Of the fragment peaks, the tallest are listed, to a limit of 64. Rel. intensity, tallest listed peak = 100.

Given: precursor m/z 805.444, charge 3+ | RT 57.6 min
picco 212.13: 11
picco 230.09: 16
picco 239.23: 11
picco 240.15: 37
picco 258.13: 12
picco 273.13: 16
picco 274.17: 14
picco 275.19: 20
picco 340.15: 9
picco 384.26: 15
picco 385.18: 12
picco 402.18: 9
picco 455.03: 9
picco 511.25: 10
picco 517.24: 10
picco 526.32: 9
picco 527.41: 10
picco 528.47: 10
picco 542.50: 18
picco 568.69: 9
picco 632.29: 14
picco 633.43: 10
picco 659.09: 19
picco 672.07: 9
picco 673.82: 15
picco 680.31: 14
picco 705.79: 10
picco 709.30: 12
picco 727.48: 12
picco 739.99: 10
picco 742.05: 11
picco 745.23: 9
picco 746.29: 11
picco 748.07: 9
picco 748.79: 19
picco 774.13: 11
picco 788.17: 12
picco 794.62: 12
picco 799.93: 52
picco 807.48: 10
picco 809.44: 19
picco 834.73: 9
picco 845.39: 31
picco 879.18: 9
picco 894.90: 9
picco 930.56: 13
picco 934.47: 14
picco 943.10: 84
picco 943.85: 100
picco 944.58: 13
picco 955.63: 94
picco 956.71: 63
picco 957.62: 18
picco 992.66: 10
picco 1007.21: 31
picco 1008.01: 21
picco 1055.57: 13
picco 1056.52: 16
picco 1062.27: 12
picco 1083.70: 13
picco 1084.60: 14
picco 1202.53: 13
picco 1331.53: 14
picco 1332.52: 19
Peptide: GDTQKPVTLDFEKPLVELEKK 0.99
Modified residues: none | Theoretical neutral mass: 2413.3104 Da | Cleavages seen: 11 of 20 | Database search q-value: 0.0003 | Cleavage: one end was not made by the enzyme
Matched peaks: y2-NH3 = 258.13, y2 = 275.19, b4-H2O = 384.26, b4 = 402.18, y4 = 517.24, b10 2+ = 528.47, y9 2+ = 542.50, y11 2+ = 680.31, b7-NH3 = 709.30, y6-H2O = 727.48, y13 2+ = 794.62, b8-H2O = 809.44, y14 2+ = 845.39, y15 2+ = 894.90, y16 2+ = 943.10, y8 = 955.63, y8 isotope = 956.71, y17 2+ = 1007.21, b10 = 1055.57, y9 = 1083.70, b11 = 1202.53, b12 = 1331.53

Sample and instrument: The specimen is from Arabidopsis thaliana. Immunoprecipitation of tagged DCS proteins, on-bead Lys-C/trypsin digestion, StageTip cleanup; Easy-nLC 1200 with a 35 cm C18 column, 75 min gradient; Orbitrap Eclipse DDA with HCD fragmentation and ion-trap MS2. Recorded for this sample: genotype: DCS5 overexpression (YFP tag); treatment: immunoprecipitation bait DCS5 (YFP tag). Protease: trypsin. Fragmentation was carried out by HCD. Fragment m/z values are accurate only to about 0.5.